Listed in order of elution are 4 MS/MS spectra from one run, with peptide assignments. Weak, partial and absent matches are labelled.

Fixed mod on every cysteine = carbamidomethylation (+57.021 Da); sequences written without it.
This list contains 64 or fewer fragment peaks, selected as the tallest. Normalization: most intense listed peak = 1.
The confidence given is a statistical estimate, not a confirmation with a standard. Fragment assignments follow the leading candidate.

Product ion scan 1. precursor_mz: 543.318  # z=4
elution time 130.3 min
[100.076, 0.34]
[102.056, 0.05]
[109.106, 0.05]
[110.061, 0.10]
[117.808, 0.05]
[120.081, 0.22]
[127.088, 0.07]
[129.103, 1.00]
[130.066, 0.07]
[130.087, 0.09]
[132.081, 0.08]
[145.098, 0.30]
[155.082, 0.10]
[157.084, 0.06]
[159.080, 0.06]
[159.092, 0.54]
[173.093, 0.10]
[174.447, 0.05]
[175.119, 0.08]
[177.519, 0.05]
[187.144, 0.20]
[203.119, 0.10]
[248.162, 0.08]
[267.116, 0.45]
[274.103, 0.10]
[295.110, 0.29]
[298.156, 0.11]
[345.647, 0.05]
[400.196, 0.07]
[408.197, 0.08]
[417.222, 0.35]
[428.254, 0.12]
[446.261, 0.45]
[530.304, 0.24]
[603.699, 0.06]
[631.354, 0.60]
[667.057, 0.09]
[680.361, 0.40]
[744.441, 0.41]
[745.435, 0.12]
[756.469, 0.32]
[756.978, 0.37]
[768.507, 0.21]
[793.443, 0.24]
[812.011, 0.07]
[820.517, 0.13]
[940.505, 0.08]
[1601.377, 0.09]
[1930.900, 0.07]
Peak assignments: 631.354 y5, 159.092 imm(W), 744.441 y6, 417.222 y3, 756.469 y13 2+, 145.098 a2, 530.304 y4, 820.517 y14 2+, 428.254 y7-NH3 2+, 173.093 b2, 274.103 internal TGD, 155.082 b2-H2O, 175.119 y1, 812.011 y14-NH3 2+, 400.196 y3-NH3
Proposed sequence: ATGDWKGLRITVKLTIQNR
Probability correct: 90%
Mods: none; Chemical formula: C96H164N30O27; Monoisotopic mass: 2169.2382 Da

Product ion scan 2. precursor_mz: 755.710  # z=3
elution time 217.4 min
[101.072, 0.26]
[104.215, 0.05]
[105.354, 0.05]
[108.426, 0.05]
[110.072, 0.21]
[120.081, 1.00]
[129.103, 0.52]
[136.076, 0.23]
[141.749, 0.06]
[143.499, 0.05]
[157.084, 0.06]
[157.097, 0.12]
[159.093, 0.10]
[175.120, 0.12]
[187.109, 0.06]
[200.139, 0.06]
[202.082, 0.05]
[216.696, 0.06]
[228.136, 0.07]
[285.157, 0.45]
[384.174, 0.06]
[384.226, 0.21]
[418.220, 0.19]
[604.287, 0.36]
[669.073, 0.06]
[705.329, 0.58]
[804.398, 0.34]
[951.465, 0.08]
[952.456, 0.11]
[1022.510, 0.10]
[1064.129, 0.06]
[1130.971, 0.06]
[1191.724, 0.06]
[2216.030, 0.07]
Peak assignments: 120.081 imm(F), 705.329 y6, 129.103 a2, 285.157 b3, 604.287 y5, 804.398 y7, 101.072 imm(Q), 384.226 b4, 418.220 y3, 157.097 b2, 175.120 y1, 159.093 imm(W), 1022.510 y9, 951.465 y8, 228.136 internal VQ, 200.139 internal VQ-CO, 187.109 internal SV
Proposed sequence: GVQVVACLSVNDAFVTGEWGR picked at isotope +1
Probability correct: 90%
Mods: only the fixed ones; Chemical formula: C99H154N28O31S; Monoisotopic mass: 2263.1056 Da

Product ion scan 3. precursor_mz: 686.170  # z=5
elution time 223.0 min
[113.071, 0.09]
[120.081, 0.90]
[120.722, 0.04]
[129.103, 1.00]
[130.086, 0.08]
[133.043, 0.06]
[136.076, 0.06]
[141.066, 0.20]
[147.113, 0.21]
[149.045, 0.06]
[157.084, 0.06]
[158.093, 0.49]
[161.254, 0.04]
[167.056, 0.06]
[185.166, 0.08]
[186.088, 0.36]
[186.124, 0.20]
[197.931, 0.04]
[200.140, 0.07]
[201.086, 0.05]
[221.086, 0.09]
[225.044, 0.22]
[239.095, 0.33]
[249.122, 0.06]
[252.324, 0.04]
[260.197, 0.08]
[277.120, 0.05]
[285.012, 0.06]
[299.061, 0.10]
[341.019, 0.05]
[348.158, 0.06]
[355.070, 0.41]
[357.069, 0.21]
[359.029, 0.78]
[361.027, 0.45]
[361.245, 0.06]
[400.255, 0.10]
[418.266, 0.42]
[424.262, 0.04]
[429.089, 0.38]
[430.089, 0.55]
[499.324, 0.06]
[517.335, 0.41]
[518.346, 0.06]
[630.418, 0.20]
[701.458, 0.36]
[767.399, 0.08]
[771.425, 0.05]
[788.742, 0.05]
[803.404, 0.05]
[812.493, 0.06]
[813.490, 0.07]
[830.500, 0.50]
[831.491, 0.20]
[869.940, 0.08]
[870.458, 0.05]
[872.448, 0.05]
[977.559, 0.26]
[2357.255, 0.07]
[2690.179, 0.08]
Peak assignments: 129.103 y1-H2O, 120.081 imm(F), 830.500 y8, 158.093 a2, 418.266 y4, 517.335 y5, 186.088 b2, 701.458 y7, 977.559 y9, 147.113 y1, 186.124 internal GK, 630.418 y6, 400.255 y4-H2O, 260.197 y2, 767.399 b8-H2O, 130.086 y1-NH3, 813.490 y8-H2O M+1, 348.158 internal FEA, 812.493 y8-H2O, 361.245 y3, 133.043 imm(C(cam)), 249.122 internal FE-CO, 499.324 y5-H2O, 277.120 internal FE, 201.086 internal EA
Proposed sequence: NADGKLSVKFGVLFRDDKCANLFEALVGTLK picked at isotope +1
Probability correct: 55%
Competing matches: NADGKLSVKFGVLFRDDKCAN(+0.98)LFEALVGTLK 35%

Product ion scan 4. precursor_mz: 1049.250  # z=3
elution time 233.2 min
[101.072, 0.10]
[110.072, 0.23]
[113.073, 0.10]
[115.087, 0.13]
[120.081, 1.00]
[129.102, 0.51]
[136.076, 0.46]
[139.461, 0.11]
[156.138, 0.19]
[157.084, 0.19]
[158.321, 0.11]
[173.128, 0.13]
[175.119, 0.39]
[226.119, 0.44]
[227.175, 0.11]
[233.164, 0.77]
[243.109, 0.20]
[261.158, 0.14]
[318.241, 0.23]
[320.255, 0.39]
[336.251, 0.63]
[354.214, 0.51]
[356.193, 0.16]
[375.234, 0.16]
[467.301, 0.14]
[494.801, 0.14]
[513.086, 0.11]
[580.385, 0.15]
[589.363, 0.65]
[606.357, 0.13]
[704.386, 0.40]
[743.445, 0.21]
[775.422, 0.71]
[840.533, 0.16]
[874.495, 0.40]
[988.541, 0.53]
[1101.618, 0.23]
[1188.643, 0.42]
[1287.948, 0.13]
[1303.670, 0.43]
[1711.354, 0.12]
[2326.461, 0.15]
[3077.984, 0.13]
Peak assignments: 120.081 imm(F), 233.164 a2, 775.422 y7, 589.363 y5, 988.541 y9, 354.214 internal PQK, 136.076 imm(Y), 226.119 internal PQ, 1303.670 y12, 1188.643 y11, 874.495 y8, 704.386 y6, 175.119 y1, 1101.618 y10, 743.445 internal PQKIIY, 243.109 internal NQ, 840.533 b7, 375.234 y3, 356.193 internal LNQ, 261.158 b2, 227.175 internal II, 101.072 imm(Q)
Proposed sequence: FLPQKIIYLNQLLQEDSLNVADLTSLR picked at isotope +1
Probability correct: 85%
Mods: none; Chemical formula: C143H234N36O43; Monoisotopic mass: 3143.7231 Da

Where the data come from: The biological source of the sample is Homo sapiens. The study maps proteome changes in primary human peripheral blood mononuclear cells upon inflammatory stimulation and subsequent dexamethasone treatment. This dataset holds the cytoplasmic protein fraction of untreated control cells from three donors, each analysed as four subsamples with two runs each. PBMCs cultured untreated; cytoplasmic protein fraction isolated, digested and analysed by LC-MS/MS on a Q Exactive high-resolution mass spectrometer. Recorded for this sample: material: peripheral blood mononuclear cells; treatment: untreated control; extract: cytoplasmic proteins; method: LC-MS/MS, Q Exactive. Proteins were cut into peptides with trypsin. The method of fragmentation was HCD.